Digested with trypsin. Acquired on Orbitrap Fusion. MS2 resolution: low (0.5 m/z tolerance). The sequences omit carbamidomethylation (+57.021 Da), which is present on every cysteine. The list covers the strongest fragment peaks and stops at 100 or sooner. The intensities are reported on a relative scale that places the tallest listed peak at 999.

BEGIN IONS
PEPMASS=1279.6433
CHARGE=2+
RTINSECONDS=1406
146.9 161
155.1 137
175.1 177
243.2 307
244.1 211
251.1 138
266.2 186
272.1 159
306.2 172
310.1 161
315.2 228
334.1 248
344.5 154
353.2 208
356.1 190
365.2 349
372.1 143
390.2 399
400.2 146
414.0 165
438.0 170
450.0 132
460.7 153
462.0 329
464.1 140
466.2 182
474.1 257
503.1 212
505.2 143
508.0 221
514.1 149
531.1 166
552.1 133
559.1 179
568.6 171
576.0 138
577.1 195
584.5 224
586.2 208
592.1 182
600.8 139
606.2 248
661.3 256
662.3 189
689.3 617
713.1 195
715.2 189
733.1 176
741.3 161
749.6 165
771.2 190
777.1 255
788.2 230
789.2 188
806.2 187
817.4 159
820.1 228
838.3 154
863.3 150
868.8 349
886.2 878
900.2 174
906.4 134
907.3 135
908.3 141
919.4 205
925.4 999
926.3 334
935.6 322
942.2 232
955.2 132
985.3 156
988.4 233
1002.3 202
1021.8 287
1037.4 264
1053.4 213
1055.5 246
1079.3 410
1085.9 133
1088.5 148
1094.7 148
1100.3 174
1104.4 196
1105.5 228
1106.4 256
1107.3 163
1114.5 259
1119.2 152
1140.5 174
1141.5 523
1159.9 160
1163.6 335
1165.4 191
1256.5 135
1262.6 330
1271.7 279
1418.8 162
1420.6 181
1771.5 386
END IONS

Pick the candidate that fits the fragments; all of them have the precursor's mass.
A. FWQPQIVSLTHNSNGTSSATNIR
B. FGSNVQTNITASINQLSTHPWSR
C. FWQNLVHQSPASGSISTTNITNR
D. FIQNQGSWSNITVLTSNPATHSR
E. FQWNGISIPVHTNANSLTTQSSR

Best fit: C
b and y ions matched to peaks: 9 for A, 3 for B, 19 for C, 5 for D and 6 for E.

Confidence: near certain, 99%
Peak annotations:
y1+: 175.1
y3+: 390.2
y4+: 503.1
y8+: 906.4
y10+: 1106.4
y11+: 1163.6
y14+: 1418.8
y16++: 817.4
y17++: 886.2
y18++: 935.6
b2+: 334.1
b3+: 462.0
b4+: 576.0
b5+: 689.3
b7+: 925.4
b8+: 1053.4
b9+: 1140.5
y2-NH3+: 272.1
y10-H2O+: 1088.5
b4-NH3+: 559.1
b7-H2O+: 907.3
b7-NH3+: 908.3
a2+: 306.2
y13++ or a5+: 661.3
b7+ isotope: 926.3
y10+ isotope: 1107.3